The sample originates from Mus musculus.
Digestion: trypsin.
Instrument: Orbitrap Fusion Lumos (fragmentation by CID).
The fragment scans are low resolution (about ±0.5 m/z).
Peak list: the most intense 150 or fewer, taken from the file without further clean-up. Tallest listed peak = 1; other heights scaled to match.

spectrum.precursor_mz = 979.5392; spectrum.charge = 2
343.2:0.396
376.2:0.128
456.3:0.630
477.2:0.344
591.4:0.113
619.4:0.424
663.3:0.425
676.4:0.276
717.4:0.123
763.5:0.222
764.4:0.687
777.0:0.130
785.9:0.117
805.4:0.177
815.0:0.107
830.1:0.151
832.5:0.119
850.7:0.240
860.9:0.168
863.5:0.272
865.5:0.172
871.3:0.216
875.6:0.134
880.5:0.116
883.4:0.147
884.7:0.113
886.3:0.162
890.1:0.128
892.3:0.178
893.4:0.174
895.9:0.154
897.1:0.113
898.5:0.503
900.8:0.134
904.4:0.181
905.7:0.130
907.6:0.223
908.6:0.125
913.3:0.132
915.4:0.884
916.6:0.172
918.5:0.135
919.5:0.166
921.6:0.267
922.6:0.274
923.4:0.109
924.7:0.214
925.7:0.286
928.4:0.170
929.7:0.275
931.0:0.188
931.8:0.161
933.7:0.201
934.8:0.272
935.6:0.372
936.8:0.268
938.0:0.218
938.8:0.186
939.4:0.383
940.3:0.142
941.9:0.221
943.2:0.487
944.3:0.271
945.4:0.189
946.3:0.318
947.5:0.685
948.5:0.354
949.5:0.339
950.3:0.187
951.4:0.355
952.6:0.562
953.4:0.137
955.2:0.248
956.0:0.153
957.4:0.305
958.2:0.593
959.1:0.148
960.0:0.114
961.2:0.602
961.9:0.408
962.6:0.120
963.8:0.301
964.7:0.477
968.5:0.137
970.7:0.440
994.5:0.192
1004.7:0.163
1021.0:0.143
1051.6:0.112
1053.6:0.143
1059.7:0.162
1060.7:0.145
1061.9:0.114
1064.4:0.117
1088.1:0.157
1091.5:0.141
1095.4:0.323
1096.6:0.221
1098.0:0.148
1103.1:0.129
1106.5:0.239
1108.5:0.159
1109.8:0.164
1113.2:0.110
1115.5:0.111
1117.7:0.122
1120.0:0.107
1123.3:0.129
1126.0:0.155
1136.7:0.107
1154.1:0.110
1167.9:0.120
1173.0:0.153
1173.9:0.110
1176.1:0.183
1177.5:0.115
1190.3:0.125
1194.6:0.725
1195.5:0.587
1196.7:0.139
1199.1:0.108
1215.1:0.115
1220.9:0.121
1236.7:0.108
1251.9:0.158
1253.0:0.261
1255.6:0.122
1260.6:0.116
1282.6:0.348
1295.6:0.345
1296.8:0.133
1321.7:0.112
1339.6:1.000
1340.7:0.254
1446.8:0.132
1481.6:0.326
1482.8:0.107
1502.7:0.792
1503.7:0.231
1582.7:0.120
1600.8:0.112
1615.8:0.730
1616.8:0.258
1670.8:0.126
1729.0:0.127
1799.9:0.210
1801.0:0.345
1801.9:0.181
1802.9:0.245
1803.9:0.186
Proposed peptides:
1. (+229.16)-ILYGSSNMVTGETK(+229.16) (prob. 99%)
Mods: a TMT 6/10/11-plex tag on the N-terminus and a TMT 6/10/11-plex tag on K14; Molecular formula: C80[13C]8H146N18[15N]2O27S; Calculated mass: 1957.0596 Da; Precursor error: +2.2 ppm; Explained intensity: 34%; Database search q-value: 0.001; Precursor neutral mass: 1957.064 Da
Fragment ions: 376.2 -> y1+; 477.2 -> y2+; 663.3 -> y4+; 764.4 -> y5+; 863.5 -> y6+; 994.5 -> y7+; 1108.5 -> y8+; 1195.5 -> y9+; 1282.6 -> y10+; 1339.6 -> y11+; 1502.7 -> y12+; 1615.8 -> y13+; 343.2 -> b1+; 456.3 -> b2+; 619.4 -> b3+; 676.4 -> b4+; 763.5 -> b5+; 1095.4 -> b8+; 1194.6 -> b9+; 1295.6 -> b10+; 1481.6 -> b12+; 1582.7 -> b13+; 1091.5 -> y8-NH3+; 947.5 -> b7-NH3+; 591.4 -> a3+; 970.7 -> prec-H2O++; 948.5 -> b7-NH3+ M+1; 1096.6 -> b8+ M+1; 1196.7 -> y9+ M+1; 1340.7 -> y11+ M+1; 1503.7 -> y12+ M+1; 1616.8 -> y13+ M+1